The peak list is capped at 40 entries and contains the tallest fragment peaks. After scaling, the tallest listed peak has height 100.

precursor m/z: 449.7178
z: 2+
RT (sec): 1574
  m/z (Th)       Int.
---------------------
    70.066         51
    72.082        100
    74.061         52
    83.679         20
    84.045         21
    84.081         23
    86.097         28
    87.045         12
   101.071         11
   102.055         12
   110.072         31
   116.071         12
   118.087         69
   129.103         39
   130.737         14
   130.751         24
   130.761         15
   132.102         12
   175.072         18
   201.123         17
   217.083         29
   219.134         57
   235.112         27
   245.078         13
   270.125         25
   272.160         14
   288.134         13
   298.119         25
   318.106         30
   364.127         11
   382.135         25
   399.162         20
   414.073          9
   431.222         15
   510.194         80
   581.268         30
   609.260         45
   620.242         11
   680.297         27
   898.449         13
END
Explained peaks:
mz,ion
118.087,y(1) +V
219.134,y(2) +T
245.078,b(2) +DE
382.135,b(3) +H
510.194,b(4) +Q
609.260,b(5) +V
680.297,b(6) +A
201.123,y(2)-18
272.160,y(3)-18
364.127,b(3)-18
217.083,a(2)
581.268,a(5)
72.082,imm V
74.061,imm T
84.045,imm E-18
101.071,imm Q
102.055,imm E
110.072,imm H
ID: DEHQVATV
P(correct): 99%
Modifications: none
Chemical formula: C37H59N11O15
Theoretical neutral mass: 897.4192 Da
Intensity explained: 59%
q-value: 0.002
Protein: E3 ubiquitin-protein ligase RNF31 (RNF31, Q96EP0)
Organism: Homo sapiens
Neutral mass: 897.421 Da

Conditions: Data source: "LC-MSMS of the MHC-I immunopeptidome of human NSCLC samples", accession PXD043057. Taxon: Homo sapiens. Recorded for this sample: material: lung tumor tissue; clinical group: non-small cell lung carcinoma; extract: MHC class I immunoprecipitation (W6/32), eluted peptides. Measurement was carried out with no protease digestion. Source instrument: orbitrap.